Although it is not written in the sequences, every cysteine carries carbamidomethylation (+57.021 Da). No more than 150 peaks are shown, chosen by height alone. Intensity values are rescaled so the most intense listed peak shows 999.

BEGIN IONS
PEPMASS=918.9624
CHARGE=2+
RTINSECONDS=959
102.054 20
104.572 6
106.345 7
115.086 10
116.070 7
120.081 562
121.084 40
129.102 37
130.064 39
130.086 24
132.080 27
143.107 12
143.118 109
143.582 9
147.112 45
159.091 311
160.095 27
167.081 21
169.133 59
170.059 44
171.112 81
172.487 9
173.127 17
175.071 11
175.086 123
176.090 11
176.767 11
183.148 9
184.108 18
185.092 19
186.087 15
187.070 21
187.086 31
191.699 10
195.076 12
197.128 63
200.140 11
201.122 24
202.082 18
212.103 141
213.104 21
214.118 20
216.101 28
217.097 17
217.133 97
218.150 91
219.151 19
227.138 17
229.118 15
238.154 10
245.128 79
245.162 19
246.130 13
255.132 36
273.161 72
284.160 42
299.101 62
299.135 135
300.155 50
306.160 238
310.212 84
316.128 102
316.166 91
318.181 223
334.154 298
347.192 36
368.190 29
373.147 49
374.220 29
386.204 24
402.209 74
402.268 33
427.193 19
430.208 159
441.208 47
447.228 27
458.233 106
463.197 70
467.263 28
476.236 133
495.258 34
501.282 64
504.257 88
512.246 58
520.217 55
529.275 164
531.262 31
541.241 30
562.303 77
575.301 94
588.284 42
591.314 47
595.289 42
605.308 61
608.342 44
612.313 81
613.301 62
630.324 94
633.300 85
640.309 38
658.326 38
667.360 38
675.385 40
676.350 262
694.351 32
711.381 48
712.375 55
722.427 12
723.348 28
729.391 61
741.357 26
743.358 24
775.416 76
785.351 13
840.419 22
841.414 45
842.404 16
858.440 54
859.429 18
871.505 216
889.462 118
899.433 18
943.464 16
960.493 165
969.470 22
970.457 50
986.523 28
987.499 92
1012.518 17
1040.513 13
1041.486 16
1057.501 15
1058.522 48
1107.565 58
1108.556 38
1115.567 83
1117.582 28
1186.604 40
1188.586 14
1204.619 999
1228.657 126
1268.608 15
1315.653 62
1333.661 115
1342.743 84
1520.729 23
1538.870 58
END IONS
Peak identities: 102.054 = imm E | 120.081 = imm F | 121.084 = imm F isotope | 129.102 = y1-H2O | 130.086 = y1-NH3 | 143.118 = a2 | 147.112 = y1 | 159.091 = imm W | 160.095 = imm W isotope | 171.112 = b2 | 186.087 = internal AN | 200.140 = y2-H2O | 201.122 = y2-NH3 | 214.118 = internal NV | 217.133 = internal PF-CO | 218.150 = y2 | 229.118 = internal VE | 245.128 = internal PF | 246.130 = internal PF isotope | 306.160 = internal FW-CO | 316.128 = internal WE | 316.166 = internal PFA | 318.181 = b3 | 334.154 = internal FW | 347.192 = y3 | 386.204 = internal ANVT | 430.208 = internal PFAN | 463.197 = internal FWE | 476.236 = y4 | 504.257 = b4 | 529.275 = internal PFANV | 575.301 = y5 | 605.308 = a5 | 630.324 = internal PFANVT | 633.300 = b5 | 658.326 = y12-H2O++ | 676.350 = y6 | 775.416 = y7 | 889.462 = y8 | 943.464 = y9-NH3 | 960.493 = y9 | 1107.565 = y10 | 1186.604 = y11-H2O | 1204.619 = y11 | 1315.653 = y12-H2O | 1333.661 = y12
Proposed peptides:
#1 GIFWEPFANVTVEEAK: very strong, 99%
Modified residues: none | Monoisotopic mass: 1835.9094 Da | Precursor mass error: +0.5 ppm | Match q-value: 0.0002 | Order not fixed by the main ion series: G1-I2

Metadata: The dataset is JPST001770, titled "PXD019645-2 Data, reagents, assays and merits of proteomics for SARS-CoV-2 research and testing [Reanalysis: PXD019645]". The proteins underwent trypsin digestion. Mass spectrometer used: Orbitrap Fusion Lumos.